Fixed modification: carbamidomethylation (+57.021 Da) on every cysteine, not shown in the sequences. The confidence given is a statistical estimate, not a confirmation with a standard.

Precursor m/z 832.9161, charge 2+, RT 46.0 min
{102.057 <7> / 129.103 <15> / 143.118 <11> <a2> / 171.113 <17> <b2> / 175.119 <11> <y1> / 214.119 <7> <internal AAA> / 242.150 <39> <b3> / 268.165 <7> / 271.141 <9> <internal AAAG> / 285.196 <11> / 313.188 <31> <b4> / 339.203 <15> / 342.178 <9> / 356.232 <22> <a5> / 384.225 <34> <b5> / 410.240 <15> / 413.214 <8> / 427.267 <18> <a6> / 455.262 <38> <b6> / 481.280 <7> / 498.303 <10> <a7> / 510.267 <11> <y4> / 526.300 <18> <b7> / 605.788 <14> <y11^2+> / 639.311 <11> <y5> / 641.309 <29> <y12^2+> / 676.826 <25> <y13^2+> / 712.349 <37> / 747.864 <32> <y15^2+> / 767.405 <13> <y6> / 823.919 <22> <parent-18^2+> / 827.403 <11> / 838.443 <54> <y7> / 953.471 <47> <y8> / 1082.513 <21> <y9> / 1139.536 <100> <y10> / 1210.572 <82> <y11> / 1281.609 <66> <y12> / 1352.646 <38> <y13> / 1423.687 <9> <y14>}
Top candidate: GLAAAAAGEN(+0.98)AKEYTAR [almost certain]
PTMs: deamidation on N10; Chemical formula: C70H113N21O26; Mass error: +0.7 ppm; Matched intensity: 86%; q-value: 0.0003; Observed mass: 1663.818 Da; Residues whose order the peaks leave open: G1-L2, Y14-A16

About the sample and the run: Sample details: material: tempeh; extract: SDS lysate, S-Trap tryptic peptides. The proteins had been digested by trypsin. Mass spectrometer Orbitrap Exploris 480, fragmentation HCD.